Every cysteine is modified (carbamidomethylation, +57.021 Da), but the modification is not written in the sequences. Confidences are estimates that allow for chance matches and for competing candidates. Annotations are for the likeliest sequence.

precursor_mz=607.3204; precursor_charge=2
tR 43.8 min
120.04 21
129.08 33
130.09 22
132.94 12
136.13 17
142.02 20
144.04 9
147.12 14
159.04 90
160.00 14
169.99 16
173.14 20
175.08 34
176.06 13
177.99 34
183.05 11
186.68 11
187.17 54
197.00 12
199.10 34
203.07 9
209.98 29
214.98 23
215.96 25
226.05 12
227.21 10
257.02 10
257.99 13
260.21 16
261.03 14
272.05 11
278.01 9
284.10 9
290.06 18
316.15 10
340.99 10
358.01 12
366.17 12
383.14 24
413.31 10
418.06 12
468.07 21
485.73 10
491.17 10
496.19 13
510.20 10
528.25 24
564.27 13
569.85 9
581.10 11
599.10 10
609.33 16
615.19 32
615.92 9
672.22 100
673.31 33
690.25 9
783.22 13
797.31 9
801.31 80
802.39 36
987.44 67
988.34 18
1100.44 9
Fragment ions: y1 +R = 175.08, y5 = 528.25, y6 +S = 615.19, y7 +G = 672.22, y8 +E = 801.31, y9 +W = 987.44, y10 +L = 1100.44, b3 +LLW = 413.31, y3-NH3 = 383.14, a2 = 199.10, imm(W) = 159.04, y7 iso1 = 673.31, y8 iso1 = 802.39, y9 iso1 = 988.34
Interpretation: LLWEGSGAPQR - 99%
Precursor error: +0.9 ppm
Explained intensity: 44%
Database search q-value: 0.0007
Residues the ladder does not order: G7-Q10

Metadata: Enzyme used for proteolysis: trypsin. Acquired with HCD fragmentation. Fragment m/z values are accurate only to about 0.5.